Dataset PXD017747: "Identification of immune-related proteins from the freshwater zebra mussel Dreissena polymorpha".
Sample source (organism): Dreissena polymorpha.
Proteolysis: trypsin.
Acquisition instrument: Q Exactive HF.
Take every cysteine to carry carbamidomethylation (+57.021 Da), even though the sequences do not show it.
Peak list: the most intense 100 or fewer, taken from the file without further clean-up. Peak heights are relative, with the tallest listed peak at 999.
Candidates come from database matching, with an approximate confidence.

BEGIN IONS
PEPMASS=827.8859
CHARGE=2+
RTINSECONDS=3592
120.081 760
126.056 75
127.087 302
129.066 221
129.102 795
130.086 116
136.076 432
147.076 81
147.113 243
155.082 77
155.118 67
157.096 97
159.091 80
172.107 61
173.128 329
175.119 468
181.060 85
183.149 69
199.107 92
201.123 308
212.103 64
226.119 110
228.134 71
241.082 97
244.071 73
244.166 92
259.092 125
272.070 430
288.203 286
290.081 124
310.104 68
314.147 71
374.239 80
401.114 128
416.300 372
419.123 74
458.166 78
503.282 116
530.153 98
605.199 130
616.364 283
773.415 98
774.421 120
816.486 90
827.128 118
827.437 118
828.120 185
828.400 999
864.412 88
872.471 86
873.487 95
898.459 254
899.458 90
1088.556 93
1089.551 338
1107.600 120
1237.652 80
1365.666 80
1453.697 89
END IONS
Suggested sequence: ECEEYQTVLEQVK (firm, 99%)
Chemical formula: C70H111N17O27S
Calculated mass: 1653.7556 Da
Explained intensity: 29%
Cleavages seen: 8 of 12
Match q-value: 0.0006
Precursor neutral mass: 1653.757 Da
Fragment ions:
147.113 → y1
374.239 → y3
503.282 → y4
616.364 → y5
816.486 → y7
1107.600 → y9
290.081 → b2
419.123 → b3
129.102 → y1-H2O
130.086 → y1-NH3
272.070 → b2-H2O
401.114 → b3-H2O
530.153 → b4-H2O
136.076 → imm(Y)